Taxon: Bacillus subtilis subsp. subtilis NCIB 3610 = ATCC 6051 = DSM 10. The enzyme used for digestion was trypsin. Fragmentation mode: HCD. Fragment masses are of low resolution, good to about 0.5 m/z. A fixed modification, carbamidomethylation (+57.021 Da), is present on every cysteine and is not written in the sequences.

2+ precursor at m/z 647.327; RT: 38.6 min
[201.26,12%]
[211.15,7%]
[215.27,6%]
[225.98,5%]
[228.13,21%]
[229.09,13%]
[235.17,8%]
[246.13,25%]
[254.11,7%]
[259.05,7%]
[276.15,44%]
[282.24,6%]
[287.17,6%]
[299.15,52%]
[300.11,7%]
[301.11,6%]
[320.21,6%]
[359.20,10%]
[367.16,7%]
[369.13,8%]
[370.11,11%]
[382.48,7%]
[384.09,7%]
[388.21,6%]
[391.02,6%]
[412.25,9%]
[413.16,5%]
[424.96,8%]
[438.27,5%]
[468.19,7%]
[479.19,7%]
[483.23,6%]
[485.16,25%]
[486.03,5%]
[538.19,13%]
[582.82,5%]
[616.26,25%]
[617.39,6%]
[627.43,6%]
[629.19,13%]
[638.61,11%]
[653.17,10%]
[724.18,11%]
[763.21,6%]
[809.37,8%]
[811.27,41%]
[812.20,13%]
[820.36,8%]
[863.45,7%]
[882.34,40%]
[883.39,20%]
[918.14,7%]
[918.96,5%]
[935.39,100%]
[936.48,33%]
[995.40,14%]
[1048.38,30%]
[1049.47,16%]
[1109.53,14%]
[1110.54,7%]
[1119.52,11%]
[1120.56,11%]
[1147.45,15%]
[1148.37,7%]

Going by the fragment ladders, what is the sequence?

The uncharged mass of the precursor at m/z 647.327 (2+) is 1292.639 Da.

y series (read from the C-terminus; start 19.018, water plus a proton):
y2 276.15: +257.13 = a gap, perhaps A + W, or C(+57.02) + P, or E + K/Q, or R + T
y3 391.02: +114.87 = D
y4 538.19: +147.17 = F
y5 653.17: +114.98 = D
y6 724.18: +71.01 = A
y7 811.27: +87.09 = S
y8 882.34: +71.07 = A
y9 995.40: +113.06 = L/I
y10 1109.53: +114.13 = N
Gap between the last y ion and the whole peptide (MH+): 184.12 = a gap, perhaps A + L/I, or P + S

b ladder, read from the N-terminal end, beginning with a proton (1.007):
b? 299.15: +298.14 = a gap (residues unknown)
b? 412.25: +113.10 = L/I
b? 483.23: +70.98 = A
b? 1119.52: +636.29 = a gap (residues unknown)
The gap from the last b ion to the whole peptide (MH+, less water) is 156.12, which corresponds to R

The complement of y 276.15 lies 101.02 from b 1119.52: T

Putting the steps together: (184.12 Da)NLASADFDTR. This is not a full sequence. I and L are not distinguished.

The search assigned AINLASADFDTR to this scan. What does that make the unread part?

184.12 = AI (calculated 184.121)
Whole peptide: calculated 1292.636 Da, measured 1292.639.

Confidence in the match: confident, 99%
Explained peaks: b3 299.15; y2 276.15; y7 811.27; y8 882.34; y8 isotope 883.39; y9 995.40; y10 1109.53; y4 538.19; y7 isotope 812.20; y6 724.18; b11 1119.52; y5 653.17; b4 412.25; y2-NH3 259.05; y10 isotope 1110.54; b5 483.23; b3-NH3 282.24; y3 391.02